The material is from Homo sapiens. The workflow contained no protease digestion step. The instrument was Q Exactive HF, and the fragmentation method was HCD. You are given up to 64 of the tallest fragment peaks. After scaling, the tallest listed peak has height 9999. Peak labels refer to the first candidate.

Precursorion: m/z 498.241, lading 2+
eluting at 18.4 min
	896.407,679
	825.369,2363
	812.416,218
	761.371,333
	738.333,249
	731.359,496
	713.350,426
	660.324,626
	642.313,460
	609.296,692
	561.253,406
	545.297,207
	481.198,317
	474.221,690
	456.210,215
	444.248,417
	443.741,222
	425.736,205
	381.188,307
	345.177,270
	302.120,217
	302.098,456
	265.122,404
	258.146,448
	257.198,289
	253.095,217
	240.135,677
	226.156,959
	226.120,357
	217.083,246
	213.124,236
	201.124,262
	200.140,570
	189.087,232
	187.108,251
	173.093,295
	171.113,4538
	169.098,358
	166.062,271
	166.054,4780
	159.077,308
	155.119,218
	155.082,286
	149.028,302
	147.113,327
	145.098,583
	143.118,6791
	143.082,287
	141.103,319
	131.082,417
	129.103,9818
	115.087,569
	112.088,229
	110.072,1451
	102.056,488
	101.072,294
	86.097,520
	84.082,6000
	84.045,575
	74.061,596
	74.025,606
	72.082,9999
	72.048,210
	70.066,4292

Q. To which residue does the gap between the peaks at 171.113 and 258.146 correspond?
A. The observed gap, 87.033, agrees with the residue mass of serine (S), 87.032.

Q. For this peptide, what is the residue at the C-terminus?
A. M (methionine).

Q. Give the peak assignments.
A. y1 +M[Oxidation] 166.05, y2 +V 265.12, y4 +ES 481.20, y5 +K 609.30, y6 +E 738.33, y7 +S 825.37, y8 +A 896.41, b2 +VA 171.11, b3 +S 258.15, b7 731.36, y2-CH4SO 201.12, y5-CH4SO 545.30, y7-CH4SO 761.37, b3-H2O 240.14, b7-H2O 713.35, b8-H2O 812.42, a2 143.12, AS-CO internal 131.08, AS internal 159.08, SV-H2O internal 169.10, SV internal 187.11, SE-CO internal 189.09, SE internal 217.08, SEK internal 345.18, KESV internal 444.25, SEKE internal 474.22, Imm-V 72.08, Imm-E-H2O 84.05, Imm-K-NH3 84.08, Imm-E 102.06

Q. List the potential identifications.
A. VASEKESVM[Oxidation]
Match confidence: confident

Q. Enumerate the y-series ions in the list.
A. y1, y2, y4, y5, y6, y7 and y8.

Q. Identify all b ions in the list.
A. b2, b3 and b7.

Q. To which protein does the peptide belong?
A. Neutral amino acid transporter B(0) (SLC1A5, Q15758), residues 533 to 541.

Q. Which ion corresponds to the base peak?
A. The peak at m/z 72.082 is the ion Imm-V, which here means the immonium ion of valine.